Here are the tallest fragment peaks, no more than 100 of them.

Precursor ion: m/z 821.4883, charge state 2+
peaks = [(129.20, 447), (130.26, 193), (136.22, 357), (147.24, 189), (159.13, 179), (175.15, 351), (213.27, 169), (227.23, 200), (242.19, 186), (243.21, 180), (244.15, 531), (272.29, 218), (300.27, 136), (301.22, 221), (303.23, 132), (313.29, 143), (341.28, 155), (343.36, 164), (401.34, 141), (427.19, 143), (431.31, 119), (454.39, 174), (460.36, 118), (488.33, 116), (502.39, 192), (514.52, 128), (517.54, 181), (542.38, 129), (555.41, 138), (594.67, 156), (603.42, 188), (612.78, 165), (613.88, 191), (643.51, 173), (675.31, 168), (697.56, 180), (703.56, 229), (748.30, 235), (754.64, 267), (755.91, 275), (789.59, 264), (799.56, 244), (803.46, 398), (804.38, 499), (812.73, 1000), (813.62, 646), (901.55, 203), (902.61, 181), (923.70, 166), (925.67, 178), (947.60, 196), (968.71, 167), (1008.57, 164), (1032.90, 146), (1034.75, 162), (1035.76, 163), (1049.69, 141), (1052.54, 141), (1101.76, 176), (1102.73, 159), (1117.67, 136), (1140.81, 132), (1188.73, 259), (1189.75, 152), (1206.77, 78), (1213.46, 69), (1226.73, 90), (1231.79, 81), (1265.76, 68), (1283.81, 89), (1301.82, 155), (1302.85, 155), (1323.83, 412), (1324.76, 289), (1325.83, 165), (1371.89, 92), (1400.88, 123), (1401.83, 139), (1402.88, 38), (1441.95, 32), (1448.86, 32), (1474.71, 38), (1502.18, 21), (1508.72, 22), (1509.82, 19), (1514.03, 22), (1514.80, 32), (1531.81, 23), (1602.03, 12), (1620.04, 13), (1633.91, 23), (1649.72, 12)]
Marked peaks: y1 +R (175.15); y2 +Q (303.23); y3 +Q (431.31); y4 +A (502.39); y8 (901.55); y10 +SI (1101.76); y11 +S (1188.73); y12 +L (1301.82); y13 +V (1400.88); y14 +L (1514.03); b2 +KL (242.19); b3 +V (341.28); b4 +L (454.39); b10^2 (514.52); b11 +L (1140.81); y12-18 (1283.81); a3 (313.29); precursor-18^2 (812.73); y11 13C (1189.75); y12 13C (1302.85)
Proposed sequence: KLVLSSITNALAQQR
Match probability: 0.99
Mods: none
Formula: C71H128N22O22
Theoretical neutral mass: 1640.9574 Da
Mass error: +2.9 ppm
Backbone bonds with an ion: 11 of 14
Observed mass: 1640.962 Da
Residues the ladder does not order: S6-I7, T8-A10

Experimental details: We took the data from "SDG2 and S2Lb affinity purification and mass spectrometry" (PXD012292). Sample origin: Arabidopsis thaliana. The sample: material: seedlings; time: 10 days old. Peptides were produced with trypsin as the protease. MS instrument: Orbitrap Fusion. MS2 resolution: low (0.5 m/z tolerance).